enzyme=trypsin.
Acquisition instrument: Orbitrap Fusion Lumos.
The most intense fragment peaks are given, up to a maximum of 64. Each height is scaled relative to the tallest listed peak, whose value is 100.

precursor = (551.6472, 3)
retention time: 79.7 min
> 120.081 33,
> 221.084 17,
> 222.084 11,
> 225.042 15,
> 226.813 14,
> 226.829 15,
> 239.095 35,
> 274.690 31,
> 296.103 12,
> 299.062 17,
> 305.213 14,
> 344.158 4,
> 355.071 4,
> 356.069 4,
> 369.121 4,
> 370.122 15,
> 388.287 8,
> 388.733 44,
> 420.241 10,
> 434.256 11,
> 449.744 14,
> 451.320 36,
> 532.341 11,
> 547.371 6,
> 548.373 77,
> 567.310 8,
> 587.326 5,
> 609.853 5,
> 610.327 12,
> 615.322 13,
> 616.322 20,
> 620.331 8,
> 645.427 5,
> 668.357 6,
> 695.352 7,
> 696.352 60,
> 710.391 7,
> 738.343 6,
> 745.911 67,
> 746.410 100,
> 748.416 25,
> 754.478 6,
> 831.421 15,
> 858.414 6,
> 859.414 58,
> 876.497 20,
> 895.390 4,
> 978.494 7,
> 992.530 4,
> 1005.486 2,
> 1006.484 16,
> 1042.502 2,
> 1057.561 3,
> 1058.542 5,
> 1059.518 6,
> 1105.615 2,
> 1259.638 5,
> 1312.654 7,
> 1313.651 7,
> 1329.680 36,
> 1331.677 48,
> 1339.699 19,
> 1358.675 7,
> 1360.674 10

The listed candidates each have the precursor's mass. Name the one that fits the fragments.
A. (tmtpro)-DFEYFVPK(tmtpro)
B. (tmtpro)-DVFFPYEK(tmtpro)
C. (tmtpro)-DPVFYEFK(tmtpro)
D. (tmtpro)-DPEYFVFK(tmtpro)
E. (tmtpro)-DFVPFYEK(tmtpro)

Answer A: (tmtpro)-DFEYFVPK(tmtpro).

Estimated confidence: probable
Fragment annotation: 548.373 -> y2+ | 696.352 -> b3+ | 859.414 -> b4+ | 451.320 -> y1+ | 120.081 -> immonium F | 274.690 -> y2++ | 1006.484 -> b5+ | 831.421 -> a4+ | 305.213 -> cleaved tag | 420.241 -> b1+ | 567.310 -> b2+ | 978.494 -> a5+ | 668.357 -> a3+